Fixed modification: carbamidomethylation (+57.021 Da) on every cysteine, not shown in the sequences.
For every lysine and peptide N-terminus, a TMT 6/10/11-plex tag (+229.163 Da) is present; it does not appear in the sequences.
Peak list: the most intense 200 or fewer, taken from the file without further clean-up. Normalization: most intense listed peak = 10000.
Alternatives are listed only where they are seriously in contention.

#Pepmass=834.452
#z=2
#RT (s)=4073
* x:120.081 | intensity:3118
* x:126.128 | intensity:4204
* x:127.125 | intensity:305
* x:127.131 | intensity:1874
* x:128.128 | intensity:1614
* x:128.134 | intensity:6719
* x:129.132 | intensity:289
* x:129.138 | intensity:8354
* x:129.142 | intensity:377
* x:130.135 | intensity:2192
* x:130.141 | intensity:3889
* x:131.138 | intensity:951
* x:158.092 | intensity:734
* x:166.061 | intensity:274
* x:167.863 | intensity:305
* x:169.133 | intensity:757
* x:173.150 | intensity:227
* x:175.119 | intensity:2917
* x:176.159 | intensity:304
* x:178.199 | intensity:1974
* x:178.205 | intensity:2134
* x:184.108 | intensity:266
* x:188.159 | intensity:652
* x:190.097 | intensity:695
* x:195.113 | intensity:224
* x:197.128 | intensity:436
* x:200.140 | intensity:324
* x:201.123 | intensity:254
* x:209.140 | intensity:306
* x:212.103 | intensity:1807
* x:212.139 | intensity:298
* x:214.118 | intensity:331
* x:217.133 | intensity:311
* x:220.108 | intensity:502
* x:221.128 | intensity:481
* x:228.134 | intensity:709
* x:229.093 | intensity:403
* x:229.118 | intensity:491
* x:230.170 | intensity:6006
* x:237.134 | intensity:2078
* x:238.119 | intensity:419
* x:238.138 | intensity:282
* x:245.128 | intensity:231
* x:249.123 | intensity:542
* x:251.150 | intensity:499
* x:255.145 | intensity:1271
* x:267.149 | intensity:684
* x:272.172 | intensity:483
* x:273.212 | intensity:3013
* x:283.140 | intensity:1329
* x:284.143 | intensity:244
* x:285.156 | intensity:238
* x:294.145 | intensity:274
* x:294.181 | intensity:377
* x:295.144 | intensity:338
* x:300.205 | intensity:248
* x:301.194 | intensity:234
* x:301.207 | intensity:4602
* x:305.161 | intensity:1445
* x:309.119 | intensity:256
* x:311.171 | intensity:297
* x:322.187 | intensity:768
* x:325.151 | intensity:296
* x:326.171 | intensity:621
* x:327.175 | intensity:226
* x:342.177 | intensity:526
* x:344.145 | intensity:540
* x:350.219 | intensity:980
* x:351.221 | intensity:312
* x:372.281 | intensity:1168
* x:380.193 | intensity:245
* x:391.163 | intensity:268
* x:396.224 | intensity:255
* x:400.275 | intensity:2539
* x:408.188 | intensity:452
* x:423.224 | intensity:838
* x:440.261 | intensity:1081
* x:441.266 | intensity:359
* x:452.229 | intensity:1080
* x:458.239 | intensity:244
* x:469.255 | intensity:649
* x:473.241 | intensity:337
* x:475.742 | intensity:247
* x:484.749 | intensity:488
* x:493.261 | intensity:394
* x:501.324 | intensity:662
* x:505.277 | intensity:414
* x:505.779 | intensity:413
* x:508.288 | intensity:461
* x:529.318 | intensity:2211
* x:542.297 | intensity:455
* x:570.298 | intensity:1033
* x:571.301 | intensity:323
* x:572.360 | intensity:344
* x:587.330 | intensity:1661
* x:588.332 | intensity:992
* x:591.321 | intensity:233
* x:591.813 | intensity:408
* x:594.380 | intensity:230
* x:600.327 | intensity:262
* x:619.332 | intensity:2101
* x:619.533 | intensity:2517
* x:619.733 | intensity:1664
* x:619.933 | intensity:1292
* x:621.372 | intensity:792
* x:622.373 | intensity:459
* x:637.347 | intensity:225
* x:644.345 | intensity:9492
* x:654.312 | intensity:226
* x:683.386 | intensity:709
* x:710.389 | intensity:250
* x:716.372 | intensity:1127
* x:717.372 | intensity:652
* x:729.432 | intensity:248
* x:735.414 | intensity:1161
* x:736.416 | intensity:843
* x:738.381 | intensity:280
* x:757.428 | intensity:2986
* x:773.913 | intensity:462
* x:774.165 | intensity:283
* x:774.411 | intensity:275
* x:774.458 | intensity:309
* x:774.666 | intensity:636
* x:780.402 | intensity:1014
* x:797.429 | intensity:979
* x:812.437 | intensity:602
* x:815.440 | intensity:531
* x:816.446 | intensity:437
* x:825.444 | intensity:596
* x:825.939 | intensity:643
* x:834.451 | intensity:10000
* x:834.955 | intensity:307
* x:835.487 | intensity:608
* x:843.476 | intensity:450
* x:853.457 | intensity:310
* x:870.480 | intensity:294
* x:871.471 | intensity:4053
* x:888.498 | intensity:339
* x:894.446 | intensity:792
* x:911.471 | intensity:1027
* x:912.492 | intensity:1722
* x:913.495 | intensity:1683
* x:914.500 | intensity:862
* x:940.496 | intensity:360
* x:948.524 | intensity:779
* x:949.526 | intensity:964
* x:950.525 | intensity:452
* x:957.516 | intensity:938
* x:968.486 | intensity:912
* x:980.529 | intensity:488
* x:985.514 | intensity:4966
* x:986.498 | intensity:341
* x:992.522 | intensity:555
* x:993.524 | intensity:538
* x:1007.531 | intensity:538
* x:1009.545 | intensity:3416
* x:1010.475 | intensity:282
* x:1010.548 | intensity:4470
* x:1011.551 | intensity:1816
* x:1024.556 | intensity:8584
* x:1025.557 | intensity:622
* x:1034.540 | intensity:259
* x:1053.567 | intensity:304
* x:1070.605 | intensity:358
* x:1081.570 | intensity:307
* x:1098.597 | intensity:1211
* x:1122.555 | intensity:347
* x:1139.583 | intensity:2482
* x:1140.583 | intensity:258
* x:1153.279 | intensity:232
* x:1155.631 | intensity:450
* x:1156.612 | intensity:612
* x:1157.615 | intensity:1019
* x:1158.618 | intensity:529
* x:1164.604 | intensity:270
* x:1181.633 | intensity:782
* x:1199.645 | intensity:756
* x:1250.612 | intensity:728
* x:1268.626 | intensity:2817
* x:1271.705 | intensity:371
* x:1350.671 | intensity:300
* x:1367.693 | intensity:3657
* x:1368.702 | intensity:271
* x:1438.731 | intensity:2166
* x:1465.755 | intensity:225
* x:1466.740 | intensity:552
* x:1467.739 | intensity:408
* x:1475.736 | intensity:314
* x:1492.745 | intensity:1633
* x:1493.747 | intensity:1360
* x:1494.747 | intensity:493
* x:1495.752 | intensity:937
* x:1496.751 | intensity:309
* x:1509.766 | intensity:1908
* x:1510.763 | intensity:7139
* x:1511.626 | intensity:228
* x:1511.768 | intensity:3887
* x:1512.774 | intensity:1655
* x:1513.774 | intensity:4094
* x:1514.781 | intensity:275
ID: AVEDLNNLTFFR
Confidence: 99%
Other possibilities: none
Formula: C73[13C]4H119N18[15N]O22
Intensity explained: 56%
Bond coverage: 11 of 11
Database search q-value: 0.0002
Protein match: Cytochrome P450 4A14 (Cyp4a14, O35728)
Observed mass: 1666.889 Da
Residues the ladder does not order: none
Peak annotations: immonium F = 120.081, reporter ion = 126.128, reporter ion = 127.125, reporter ion = 127.131, reporter ion = 128.128, reporter ion = 128.134, reporter ion = 129.132, reporter ion = 129.138, reporter ion = 129.142, reporter ion = 130.135, reporter ion = 130.141, reporter ion = 131.138, y_1-NH3 = 158.092, y_1 = 175.119, int(LN-CO) = 200.140, int(VE-CO) = 201.123, int(TF-CO) = 221.128, int(LN) = 228.134, int(NN) = 229.093, int(VE) = 229.118, cleaved tag = 230.170, int(TF) = 249.123, int(FF-CO) = 267.149, a_1 = 273.212, int(FF) = 295.144, b_1 = 301.207, y_2-NH3 = 305.161, y_2 = 322.187, int(LNN) = 342.177, int(VED) = 344.145, a_2 = 372.281, b_2 = 400.275, y_3-NH3 = 452.229, y_3 = 469.255, a_3 = 501.324, b_3 = 529.318, y_4 = 570.298, y_4 isotope = 571.301, b_4 = 644.345, y_5 = 683.386, a_5 = 729.432, b_5 = 757.428, y_6-NH3 = 780.402, y_6 = 797.429, prec-H2O 2+ = 825.444, prec-H2O 2+ isotope = 825.939, prec 2+ = 834.451, prec 2+ isotope = 834.955, a_6 = 843.476, b_6-H2O = 853.457, b_6 = 871.471, y_7-NH3 = 894.446, y_7 = 911.471, a_7 = 957.516, b_7-NH3 = 968.486, b_7 = 985.514, y_8-NH3 = 1007.531, y_8 = 1024.556, y_8 isotope = 1025.557, a_8 = 1070.605, b_8-NH3 = 1081.570, b_8 = 1098.597, y_9-NH3 = 1122.555, y_9 = 1139.583, y_9 isotope = 1140.583, b_9-H2O = 1181.633, b_9 = 1199.645, y_10-H2O = 1250.612, y_10 = 1268.626, y_11-NH3 = 1350.671, y_11 = 1367.693, y_11 isotope = 1368.702

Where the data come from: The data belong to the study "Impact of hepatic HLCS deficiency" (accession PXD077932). The sample was sourced from Mus musculus. The sample: run type: fraction series; material: liver; genotype: Hlcs floxed; time: 24 h fasted; tmt mix: eGFP-injected control and iCre-injected Hlcs liver knockout; fraction: 7. For digestion, trypsin was used. The peptide ions were fragmented by HCD; the mass spectrometer was Orbitrap Fusion Lumos.